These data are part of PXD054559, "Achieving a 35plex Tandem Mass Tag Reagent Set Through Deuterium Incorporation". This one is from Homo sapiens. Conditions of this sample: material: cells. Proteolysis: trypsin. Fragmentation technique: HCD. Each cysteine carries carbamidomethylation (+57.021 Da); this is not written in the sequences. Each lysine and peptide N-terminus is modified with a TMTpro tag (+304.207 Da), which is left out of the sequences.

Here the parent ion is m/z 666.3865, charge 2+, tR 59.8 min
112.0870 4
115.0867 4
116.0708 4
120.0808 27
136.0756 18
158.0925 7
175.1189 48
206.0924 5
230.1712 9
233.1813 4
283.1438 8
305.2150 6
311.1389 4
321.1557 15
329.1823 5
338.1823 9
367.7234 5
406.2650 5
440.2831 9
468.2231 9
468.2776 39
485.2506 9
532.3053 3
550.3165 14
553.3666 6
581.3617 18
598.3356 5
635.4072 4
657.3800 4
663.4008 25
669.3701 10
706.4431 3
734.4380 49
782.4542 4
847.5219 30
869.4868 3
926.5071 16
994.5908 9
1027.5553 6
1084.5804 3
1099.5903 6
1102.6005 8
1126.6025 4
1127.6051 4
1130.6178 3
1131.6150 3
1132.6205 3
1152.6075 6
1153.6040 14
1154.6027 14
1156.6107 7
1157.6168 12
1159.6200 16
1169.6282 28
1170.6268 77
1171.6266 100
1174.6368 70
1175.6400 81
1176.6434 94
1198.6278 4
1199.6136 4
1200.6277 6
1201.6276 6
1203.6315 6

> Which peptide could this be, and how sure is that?
  TGSLALFYR, confident

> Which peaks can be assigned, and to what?
- 734.4380: b5
- 175.1189: y1
- 847.5219: b6
- 120.0808: immonium F
- 663.4008: b4
- 136.0756: immonium Y
- 926.5071: y8
- 321.1557: y2-NH3
- 550.3165: b3
- 669.3701: y5
- 468.2231: y3-NH3
- 994.5908: b7
- 338.1823: y2
- 485.2506: y3
- 158.0925: y1-NH3
- 305.2150: tag ion
- 598.3356: y4
- 329.1823: internal GSLA
- 406.2650: b1
- 112.0870: immonium R-NH3
- 782.4542: y6
- 657.3800: precursor-H2O^2+
- 635.4072: a4
- 869.4868: y7
- 532.3053: b3-H2O
- 706.4431: a5